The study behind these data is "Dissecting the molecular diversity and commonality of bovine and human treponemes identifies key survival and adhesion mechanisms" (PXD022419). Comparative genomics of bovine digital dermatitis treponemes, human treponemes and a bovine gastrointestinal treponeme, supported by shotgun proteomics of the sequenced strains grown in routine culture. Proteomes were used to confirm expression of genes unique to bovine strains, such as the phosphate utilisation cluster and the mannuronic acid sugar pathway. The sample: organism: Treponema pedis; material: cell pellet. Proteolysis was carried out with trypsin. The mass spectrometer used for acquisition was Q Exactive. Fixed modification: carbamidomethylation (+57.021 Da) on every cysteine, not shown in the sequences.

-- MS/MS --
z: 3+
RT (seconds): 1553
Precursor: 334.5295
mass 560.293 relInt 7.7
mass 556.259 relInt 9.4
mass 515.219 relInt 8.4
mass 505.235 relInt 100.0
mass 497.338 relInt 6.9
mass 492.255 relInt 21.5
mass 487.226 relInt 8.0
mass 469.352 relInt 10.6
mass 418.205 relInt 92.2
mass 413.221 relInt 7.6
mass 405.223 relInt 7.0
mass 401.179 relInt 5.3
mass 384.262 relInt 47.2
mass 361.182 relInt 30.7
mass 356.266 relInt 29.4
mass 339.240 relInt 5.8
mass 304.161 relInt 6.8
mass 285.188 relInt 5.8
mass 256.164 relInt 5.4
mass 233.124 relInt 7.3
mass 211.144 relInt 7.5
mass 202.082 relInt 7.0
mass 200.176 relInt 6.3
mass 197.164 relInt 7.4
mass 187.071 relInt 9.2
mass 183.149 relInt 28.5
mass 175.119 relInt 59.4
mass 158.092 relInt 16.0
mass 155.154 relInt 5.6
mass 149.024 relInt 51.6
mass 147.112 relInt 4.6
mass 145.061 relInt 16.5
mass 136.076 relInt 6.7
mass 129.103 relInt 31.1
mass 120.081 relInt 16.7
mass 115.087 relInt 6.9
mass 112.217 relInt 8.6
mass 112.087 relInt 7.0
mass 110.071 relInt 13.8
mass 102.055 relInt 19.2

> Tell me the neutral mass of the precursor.
A neutral mass of 1000.567 Da follows from (m/z − 1.00728) × 3.

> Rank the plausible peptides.
KVGVLSGGER - 0.99

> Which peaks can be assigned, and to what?
y1 +R (175.119), y2 +E (304.161), y3 +G (361.182), y4 +G (418.205), y5 +S (505.235), b3 +KVG (285.188), b4 +V (384.262), b5 +L (497.338), y1-NH3 (158.092), y4-NH3 (401.179), y5-H2O (487.226), b2-NH3 (211.144), b9-H2O^2 (405.223), a2 (200.176), a4 (356.266), a5 (469.352), int(SG) (145.061), int(GE) (187.071), int(SGG) (202.082), int(VGV) (256.164), E immonium (102.055), R-NH3 immonium (112.087)

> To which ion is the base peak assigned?
The peak at m/z 505.235 is assigned to y5, which represents the last 5 residues (SGGER), charge 1+.